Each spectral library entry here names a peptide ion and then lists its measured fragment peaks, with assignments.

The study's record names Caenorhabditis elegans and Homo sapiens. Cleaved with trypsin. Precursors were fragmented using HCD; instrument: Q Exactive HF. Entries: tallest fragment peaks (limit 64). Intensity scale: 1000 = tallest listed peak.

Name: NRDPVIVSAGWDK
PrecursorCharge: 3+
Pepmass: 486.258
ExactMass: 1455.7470
MZ: [101.071,102.055,110.072,120.081,129.103,130.066,130.086,131.082,132.081,136.076,143.118,147.113,159.078,159.092,159.113,169.134,171.113,175.120,183.113,185.165,186.088,187.108,187.144,197.129,198.088,201.124,213.088,215.139,216.095,216.116,226.120,240.134,244.108,254.125,257.164,258.144,260.196,262.140,271.152,275.171,277.656,298.097,302.114,302.723,340.163,359.134,374.181,386.177,402.178,448.221,469.232,483.232,505.241,517.204,554.305,576.280,582.301,663.313,667.393,695.384,729.436,762.377,800.487,875.458]
int: [60,55,188,103,277,52,179,70,40,127,350,300,60,230,41,50,162,53,39,164,43,96,120,51,48,65,50,39,40,43,45,47,105,59,39,53,46,319,74,45,129,65,66,71,50,73,93,346,61,105,40,358,262,74,369,248,1000,564,293,475,51,256,69,80]
annotation: [null,null,null,null,"y1-H2O",null,"y1-NH3","int(SA-CO)",null,null,null,"y1","int(SA)","Imm-W","int(VS-CO)","int(PV-CO)",null,null,null,null,null,"int(VS)",null,"int(PV)",null,null,"int(DP)",null,null,null,null,"int(VSA-H2O)","int(GW)","b2-NH3",null,"int(VSA)",null,"y2","b2",null,null,null,"int(WD)",null,null,"int(GWD)",null,"b3","int(SAGW)","y3",null,"b4","y4",null,"a5","y5","b5","y6","a6","b6",null,"y7",null,"y8"]
How sure: secure

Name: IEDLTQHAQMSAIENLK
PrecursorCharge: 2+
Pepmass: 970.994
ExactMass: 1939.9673
MZ: [136.076,147.113,169.097,171.113,175.119,186.088,187.145,197.129,200.103,200.139,201.124,212.103,215.139,226.119,229.119,230.114,242.150,243.134,244.093,251.120,257.125,260.197,282.183,302.726,357.175,358.162,374.240,441.199,443.251,503.286,529.344,554.281,616.366,621.321,663.313,676.340,774.437,809.415,837.402,849.921,905.480,908.447,927.565,961.982,1016.517,1033.539,1036.499,1044.467,1104.581,1115.509,1116.527,1167.541,1228.554,1241.625,1307.602,1325.603,1413.677,1414.667,1438.683,1484.704,1485.725,1612.767,1613.758,1681.759]
int: [106,297,114,98,223,179,97,119,88,88,99,91,148,94,93,85,89,184,137,94,317,224,91,118,88,442,223,121,98,304,216,117,130,163,124,86,149,127,132,102,135,178,1000,102,96,140,148,148,301,163,110,123,86,240,148,212,162,174,156,94,149,126,156,86]
annotation: [null,"y1",null,null,null,null,null,null,"int(AQ)",null,"int(DL-CO)","int(TQ-H2O)","a2",null,"int(DL)","int(TQ)",null,"b2","int(EN)",null,null,"y2",null,null,"int(IEN)","b3","y3",null,null,"y4",null,"b5-H2O","y5","y11++","b12++","y12-H2O++","y7","a7","b7","y15++","y8","b8",null,"p-H2O++","y9-NH3","y9","b9",null,"y10",null,null,"b10",null,"y11","b12-H2O","b12",null,null,"b13",null,null,null,null,"b15"]
How sure: secure

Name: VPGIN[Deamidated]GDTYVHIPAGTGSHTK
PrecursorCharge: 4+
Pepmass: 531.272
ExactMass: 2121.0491
MZ: [147.113,155.082,169.098,169.134,173.128,175.119,185.165,187.144,193.097,197.129,201.123,213.087,213.160,215.139,223.156,228.134,229.118,237.136,244.165,246.157,248.160,251.149,268.166,272.170,286.176,350.218,383.186,385.218,388.208,395.656,400.197,418.657,419.214,423.725,428.220,472.251,513.278,513.825,522.340,522.828,528.245,529.273,555.240,563.332,577.779,584.785,622.328,630.317,634.318,669.330,678.358,687.341,704.390,758.377,775.411,788.315,833.436,837.422,846.447,855.433,901.409,918.421,1017.484,1055.470]
int: [132,186,96,120,62,211,127,1000,83,111,266,69,85,479,153,111,73,99,76,104,71,130,86,79,67,72,71,75,357,77,75,78,83,81,113,65,56,130,103,74,247,213,63,227,193,90,64,81,62,65,157,166,76,103,454,74,105,171,522,369,77,128,69,62]
annotation: ["y1",null,null,"a2",null,null,null,null,null,"b2",null,null,null,null,null,null,null,null,null,null,"y2",null,"int(PGI)",null,null,"int(VHI)",null,"y3",null,null,"int(YVH)",null,"y9-H2O++",null,"y9++","y4","int(YVHI)",null,null,null,null,"y5","int(PGIN[Deamidated]GD)",null,"b11++",null,null,"y6","b12++","y7-H2O",null,"y7",null,"y8",null,null,null,"y9-H2O",null,"y9",null,"b9","b10",null]
How sure: probable